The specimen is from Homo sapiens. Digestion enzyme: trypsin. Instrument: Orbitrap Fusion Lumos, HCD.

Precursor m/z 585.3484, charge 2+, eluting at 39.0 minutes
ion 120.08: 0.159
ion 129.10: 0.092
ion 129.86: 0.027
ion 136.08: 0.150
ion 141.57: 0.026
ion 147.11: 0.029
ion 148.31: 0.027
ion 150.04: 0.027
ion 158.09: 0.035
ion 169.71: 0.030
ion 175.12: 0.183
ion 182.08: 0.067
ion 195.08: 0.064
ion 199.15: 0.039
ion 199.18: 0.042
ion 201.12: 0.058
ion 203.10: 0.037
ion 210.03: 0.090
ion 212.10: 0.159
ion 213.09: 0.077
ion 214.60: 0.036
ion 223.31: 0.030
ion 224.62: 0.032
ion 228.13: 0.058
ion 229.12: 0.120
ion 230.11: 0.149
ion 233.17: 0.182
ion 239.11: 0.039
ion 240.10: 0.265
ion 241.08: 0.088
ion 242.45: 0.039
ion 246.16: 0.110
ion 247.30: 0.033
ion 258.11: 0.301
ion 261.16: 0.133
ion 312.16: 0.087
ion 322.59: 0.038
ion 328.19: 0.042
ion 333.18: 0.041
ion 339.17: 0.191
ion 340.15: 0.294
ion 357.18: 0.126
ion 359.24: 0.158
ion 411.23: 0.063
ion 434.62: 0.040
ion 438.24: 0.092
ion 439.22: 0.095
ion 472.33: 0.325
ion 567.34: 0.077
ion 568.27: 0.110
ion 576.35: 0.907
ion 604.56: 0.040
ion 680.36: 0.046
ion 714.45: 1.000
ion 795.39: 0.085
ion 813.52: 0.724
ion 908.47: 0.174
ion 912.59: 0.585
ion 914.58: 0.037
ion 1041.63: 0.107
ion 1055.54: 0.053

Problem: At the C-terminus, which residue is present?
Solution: Arginine, symbol R.

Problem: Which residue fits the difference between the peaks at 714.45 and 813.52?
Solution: gap=99.07; residue=valine (V); residue mass=99.07

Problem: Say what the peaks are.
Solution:
  714.45 y(6)
  576.35 precursor-H2O++
  813.52 y(7)
  912.59 y(8)
  472.33 y(4)
  258.11 b(2)
  340.15 b(3)-NH3
  240.10 b(2)-H2O
  339.17 b(3)-H2O
  175.12 y(1)
  359.24 y(3)
  230.11 a(2)
  357.18 b(3)
  229.12 int(EV)
  246.16 y(2)
  568.27 b(5)-NH3
  1041.63 y(9)
  439.22 b(4)-NH3
  438.24 b(4)-H2O
  241.08 b(2)-NH3
  201.12 int(EV-CO)
  680.36 b(6)-H2O
  328.19 int(EVV)
  199.15 int(VV)
  158.09 y(1)-NH3

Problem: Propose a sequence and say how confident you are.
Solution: QEVVELLLAR (almost certain)
Likely co-fragmented peptide: LFLYDIAEGK [z=2] - y(1) 147.11, b(2) 261.16, y(3) 333.18, y(7) 795.39, y(8) 908.47, y(9) 1055.54